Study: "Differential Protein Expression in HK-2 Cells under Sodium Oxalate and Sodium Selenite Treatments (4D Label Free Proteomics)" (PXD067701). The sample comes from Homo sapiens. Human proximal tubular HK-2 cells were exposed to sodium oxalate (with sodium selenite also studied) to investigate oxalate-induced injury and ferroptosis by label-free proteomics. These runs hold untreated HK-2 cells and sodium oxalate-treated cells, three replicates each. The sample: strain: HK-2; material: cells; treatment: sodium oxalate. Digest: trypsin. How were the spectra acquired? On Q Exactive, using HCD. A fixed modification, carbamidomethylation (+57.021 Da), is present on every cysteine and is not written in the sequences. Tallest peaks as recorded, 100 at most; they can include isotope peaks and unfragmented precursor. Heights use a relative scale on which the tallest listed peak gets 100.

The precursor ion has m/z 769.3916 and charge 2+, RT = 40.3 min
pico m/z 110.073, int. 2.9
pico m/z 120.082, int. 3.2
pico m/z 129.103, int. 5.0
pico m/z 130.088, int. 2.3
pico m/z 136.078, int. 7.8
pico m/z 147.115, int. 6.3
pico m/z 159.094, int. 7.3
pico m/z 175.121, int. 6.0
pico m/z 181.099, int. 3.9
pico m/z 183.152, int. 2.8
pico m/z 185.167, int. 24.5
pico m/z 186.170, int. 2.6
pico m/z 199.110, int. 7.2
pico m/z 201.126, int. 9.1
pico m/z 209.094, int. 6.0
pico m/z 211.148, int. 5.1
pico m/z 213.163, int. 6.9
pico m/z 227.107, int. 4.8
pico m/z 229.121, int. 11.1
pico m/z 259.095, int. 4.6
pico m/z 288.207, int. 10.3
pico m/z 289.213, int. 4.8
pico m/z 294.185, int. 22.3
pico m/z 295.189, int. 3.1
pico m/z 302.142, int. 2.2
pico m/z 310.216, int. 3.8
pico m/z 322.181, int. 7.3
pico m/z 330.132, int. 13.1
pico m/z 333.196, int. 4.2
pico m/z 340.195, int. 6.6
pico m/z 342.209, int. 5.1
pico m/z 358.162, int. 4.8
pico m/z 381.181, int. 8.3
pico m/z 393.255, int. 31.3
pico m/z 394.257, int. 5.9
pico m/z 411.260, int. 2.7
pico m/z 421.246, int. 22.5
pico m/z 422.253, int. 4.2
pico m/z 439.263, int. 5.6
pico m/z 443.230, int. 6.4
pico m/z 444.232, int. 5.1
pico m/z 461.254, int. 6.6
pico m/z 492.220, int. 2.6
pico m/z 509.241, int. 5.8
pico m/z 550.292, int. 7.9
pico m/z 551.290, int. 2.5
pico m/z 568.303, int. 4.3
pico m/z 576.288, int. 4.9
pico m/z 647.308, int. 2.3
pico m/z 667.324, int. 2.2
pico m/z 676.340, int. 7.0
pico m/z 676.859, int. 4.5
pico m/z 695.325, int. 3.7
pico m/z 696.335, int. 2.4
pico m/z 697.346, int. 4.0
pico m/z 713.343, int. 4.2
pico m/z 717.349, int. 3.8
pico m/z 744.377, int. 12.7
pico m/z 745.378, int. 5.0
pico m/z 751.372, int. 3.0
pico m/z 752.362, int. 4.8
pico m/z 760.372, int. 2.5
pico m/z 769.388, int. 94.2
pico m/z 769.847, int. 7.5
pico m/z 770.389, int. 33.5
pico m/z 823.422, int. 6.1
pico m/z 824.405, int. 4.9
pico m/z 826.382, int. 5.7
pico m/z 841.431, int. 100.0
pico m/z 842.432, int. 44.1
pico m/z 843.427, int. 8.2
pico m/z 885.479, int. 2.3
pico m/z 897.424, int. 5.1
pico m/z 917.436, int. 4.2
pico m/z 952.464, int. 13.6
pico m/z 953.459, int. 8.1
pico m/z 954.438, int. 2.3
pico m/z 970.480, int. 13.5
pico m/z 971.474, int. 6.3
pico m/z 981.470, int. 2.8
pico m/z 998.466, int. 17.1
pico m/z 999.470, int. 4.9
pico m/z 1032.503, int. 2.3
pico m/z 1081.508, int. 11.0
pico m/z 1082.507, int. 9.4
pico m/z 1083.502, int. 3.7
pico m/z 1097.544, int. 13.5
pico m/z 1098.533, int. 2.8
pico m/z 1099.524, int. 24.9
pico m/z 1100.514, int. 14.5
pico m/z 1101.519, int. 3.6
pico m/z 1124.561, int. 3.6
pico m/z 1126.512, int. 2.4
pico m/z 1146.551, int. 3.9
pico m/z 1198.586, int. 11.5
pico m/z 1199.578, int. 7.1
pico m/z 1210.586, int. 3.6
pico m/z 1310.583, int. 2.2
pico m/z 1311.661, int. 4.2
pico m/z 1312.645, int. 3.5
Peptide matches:
  EPLVEEPPADQWK (prob. 0.99)
Mods: none
Calculated monoisotopic mass: 1536.7460 Da
Cleavages seen: 11 of 12
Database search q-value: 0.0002
From protein: NADH dehydrogenase [ubiquinone] 1 alpha subcomplex subunit 5 (NDUFA5, Q16718)
Protein's organism: Homo sapiens
Precursor neutral mass: 1536.769 Da
Cleavage: one end was not made by the enzyme
Order not fixed by the main ion series: E1-P2
What each peak is: 147.115 is y1; 333.196 is y2; 461.254 is y3; 576.288 is y4; 647.308 is y5; 744.377 is y6; 841.431 is y7; 970.480 is y8; 1099.524 is y9; 1198.586 is y10; 1311.661 is y11; 227.107 is b2; 340.195 is b3; 439.263 is b4; 568.303 is b5; 697.346 is b6; 129.103 is y1-H2O; 130.088 is y1-NH3; 823.422 is y7-H2O; 824.405 is y7-NH3; 952.464 is y8-H2O; 1081.508 is y9-H2O; 209.094 is b2-H2O; 322.181 is b3-H2O; 421.246 is b4-H2O; 550.292 is b5-H2O; 199.110 is a2; 760.372 is parent-H2O^2; 769.388 is parent^2; 183.152 is internal PL-CO; 185.167 is internal LV-CO; 201.126 is internal VE-CO; 211.148 is internal PL; 213.163 is internal LV; 229.121 is internal VE; 259.095 is internal EE; 310.216 is internal PLV; 342.209 is internal LVE; 381.181 is internal PPAD; 509.241 is internal PPADQ; 695.325 is internal PPADQW; 159.094 is imm W; 186.170 is internal LV-CO isotope; 422.253 is b4-H2O isotope; 551.290 is b5-H2O isotope; 745.378 is y6 isotope; 842.432 is y7 isotope; 953.459 is y8-H2O isotope; 1082.507 is y9-H2O isotope; 1083.502 is y9-H2O 2nd isotope